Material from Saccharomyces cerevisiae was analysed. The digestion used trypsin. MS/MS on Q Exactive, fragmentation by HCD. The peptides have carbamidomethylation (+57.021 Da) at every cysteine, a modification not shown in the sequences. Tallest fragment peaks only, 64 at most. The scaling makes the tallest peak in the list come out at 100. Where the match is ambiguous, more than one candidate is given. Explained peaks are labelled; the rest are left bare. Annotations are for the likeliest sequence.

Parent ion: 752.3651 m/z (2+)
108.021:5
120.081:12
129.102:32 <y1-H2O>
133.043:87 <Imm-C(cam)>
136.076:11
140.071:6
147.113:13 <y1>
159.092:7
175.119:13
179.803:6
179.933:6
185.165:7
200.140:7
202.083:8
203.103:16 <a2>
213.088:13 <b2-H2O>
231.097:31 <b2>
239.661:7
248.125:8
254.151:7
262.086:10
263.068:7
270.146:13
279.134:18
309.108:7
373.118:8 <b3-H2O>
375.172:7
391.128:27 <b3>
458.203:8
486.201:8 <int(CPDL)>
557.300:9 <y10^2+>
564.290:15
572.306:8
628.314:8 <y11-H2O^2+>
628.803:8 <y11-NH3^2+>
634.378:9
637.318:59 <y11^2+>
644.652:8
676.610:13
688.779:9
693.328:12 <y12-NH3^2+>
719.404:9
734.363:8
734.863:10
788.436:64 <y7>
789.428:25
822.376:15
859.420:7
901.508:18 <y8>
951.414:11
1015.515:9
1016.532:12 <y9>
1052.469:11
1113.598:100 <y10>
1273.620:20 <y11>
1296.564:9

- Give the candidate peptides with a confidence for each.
  TECPDLPCATLVK - near certain, 99%

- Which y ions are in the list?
  y1, y7, y8, y9, y10 and y11.

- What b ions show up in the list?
  b2 and b3.

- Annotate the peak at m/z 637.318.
  The signal at m/z 637.318 corresponds to y11^2+, namely the last 11 residues (CPDLPCATLVK), charge 2+.